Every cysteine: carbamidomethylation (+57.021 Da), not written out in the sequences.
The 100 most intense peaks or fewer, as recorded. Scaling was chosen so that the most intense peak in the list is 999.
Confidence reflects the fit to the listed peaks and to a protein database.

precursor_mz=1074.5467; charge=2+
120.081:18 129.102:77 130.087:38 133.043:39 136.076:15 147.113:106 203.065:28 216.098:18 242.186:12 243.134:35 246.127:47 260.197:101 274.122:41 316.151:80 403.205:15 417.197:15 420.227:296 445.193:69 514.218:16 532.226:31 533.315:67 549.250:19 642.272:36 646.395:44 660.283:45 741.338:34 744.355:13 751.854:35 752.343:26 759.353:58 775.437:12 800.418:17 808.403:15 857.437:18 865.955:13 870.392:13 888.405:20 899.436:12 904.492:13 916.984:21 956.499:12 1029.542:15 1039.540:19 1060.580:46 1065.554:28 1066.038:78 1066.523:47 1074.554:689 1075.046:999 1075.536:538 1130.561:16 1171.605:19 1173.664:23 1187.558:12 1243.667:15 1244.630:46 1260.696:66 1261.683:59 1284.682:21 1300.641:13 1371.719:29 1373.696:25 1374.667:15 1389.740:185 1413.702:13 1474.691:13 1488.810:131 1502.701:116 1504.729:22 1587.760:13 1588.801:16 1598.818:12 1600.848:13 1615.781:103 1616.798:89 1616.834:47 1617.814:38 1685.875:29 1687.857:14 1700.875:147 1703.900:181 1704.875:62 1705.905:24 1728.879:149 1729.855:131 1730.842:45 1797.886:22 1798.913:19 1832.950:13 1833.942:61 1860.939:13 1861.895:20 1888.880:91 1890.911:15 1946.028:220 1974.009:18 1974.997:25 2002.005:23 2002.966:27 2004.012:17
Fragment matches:
147.113	y1 +K
260.197	y2 +L
420.227	y3 +C
533.315	y4 +I
646.395	y5 +L
775.437	y6 +E
904.492	y7 +E
1060.580	y8 +R
1173.664	y9 +L
1260.696	y10 +S
1389.740	y11 +E
1488.810	y12 +V
1703.900	y14 +SQ
1832.950	y15 +E
916.984	y15^2+
1946.028	y16 +L
203.065	b2 +SD
316.151	b3 +L
445.193	b4 +E
532.226	b5 +S
660.283	b6 +Q
759.353	b7 +V
888.405	b8 +E
1244.630	b11 +SLR
1502.701	b13 +EE
751.854	b13^2+
1615.781	b14 +L
808.403	b14^2+
1728.879	b15 +I
1888.880	b16 +C
2002.005	b17 +L
129.102	y1-H2O
130.087	y1-NH3
242.186	y2-H2O
403.205	y3-NH3
1243.667	y10-NH3
1371.719	y11-H2O
800.418	y13-NH3^2+
1685.875	y14-H2O
514.218	b5-H2O
642.272	b6-H2O
741.338	b7-H2O
870.392	b8-H2O
417.197	a4
1700.875	a15
1065.554	parent-H2O^2+
1066.038	parent-NH3^2+
1074.554	parent^2+
216.098	internal-SQ
243.134	internal-LE
246.127	internal-IC-CO
274.122	internal-IC
133.043	Imm-C(cam)
1616.798	b14 M+1
1617.814	b14 M+2
Rank 1: SDLESQVESLREELICLK, probability 0.99
Modifications: only the fixed ones; Molecular formula: C90H154N24O34S; Error: +0.4 ppm; Explained intensity: 61%; Cleavages seen: 16 of 17; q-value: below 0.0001; Taxon: Homo sapiens; Order not shown by the fragments: S1-D2

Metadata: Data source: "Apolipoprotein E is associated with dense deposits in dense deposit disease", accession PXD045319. This sample is of Homo sapiens origin. Experimental condition: material: laser-microdissected glomeruli (FFPE kidney biopsy). Digestion of the proteins employed trypsin.